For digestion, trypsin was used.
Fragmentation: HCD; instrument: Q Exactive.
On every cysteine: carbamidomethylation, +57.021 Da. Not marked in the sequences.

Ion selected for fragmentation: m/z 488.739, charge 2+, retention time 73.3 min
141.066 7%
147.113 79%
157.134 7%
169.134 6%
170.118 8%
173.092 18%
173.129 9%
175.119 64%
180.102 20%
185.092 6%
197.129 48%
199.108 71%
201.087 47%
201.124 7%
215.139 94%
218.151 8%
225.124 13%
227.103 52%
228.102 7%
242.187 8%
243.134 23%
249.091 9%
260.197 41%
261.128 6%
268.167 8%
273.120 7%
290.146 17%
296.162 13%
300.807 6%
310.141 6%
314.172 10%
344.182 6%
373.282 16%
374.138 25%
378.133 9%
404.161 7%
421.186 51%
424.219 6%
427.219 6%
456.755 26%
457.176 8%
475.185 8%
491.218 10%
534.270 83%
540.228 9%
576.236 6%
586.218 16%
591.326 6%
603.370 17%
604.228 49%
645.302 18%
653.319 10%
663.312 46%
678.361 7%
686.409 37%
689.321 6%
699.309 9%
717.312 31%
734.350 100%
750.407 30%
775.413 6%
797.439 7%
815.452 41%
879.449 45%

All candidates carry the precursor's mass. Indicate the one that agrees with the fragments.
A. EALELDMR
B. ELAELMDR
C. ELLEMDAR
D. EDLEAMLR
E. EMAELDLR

B

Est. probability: 90%
Interpreted peaks: y1 = 175.119, y2 = 290.146, y3 = 421.186, y4 = 534.270, y5 = 663.312, y6 = 734.350, y7^2 = 424.219, b2 = 243.134, b3 = 314.172, y2-NH3 = 273.120, y3-NH3 = 404.161, y5-H2O = 645.302, b2-H2O = 225.124, b3-H2O = 296.162, a2 = 215.139